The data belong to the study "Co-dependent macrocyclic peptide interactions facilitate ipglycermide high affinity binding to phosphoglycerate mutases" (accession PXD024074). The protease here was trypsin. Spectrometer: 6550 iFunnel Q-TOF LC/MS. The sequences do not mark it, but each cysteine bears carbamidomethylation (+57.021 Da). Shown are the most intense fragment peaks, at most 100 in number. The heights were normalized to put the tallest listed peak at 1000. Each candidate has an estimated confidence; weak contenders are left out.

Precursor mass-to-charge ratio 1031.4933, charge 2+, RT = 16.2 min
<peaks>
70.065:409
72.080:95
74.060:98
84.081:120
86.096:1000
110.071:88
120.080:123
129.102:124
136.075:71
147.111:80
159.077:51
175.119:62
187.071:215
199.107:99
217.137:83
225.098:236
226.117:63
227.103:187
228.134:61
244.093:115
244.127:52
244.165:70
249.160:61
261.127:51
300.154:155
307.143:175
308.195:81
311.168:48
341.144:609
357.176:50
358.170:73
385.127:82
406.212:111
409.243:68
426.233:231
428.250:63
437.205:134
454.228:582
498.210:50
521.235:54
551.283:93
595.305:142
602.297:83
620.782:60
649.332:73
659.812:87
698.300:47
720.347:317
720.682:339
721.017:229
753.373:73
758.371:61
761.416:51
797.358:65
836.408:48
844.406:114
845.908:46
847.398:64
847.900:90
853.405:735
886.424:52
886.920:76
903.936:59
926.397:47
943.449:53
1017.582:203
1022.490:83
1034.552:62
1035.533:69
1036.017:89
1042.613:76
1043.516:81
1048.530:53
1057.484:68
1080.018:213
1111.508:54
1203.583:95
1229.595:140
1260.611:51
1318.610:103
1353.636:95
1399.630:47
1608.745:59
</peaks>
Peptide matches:
1) ENLPPLTADFAEDKDVCK | 98%
Calculated mass: 2060.9725 Da | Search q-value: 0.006 | Source protein: Albumin (ALB, P02769) | Residues: 323-340 | Cleavage: one end was not made by the enzyme | Order not fixed by the main ion series: E1-N2, L6-D9, F10-D13
Assigned peaks: y1 +K (147.11), y2 +C (307.14), y3 +V (406.21), y4 +D (521.24), y5 +K (649.33), y9 (1111.51), y14 (1608.75), y15 2+ +P (853.41), b2 +EN (244.09), b3 +L (357.18), b4 +P (454.23), b5 +P (551.28), y1-H2O (129.10), y15-H2O 2+ (844.41), b4-NH3 (437.21), a4 (426.23), prec-H2O 2+ (1022.49), internal-LPP (308.20), internal-PPLT (409.24), internal-PPLTAD (595.31), imm P (70.07), imm V (72.08), imm T (74.06), imm K-NH3 (84.08), imm L/I (86.10), imm F (120.08)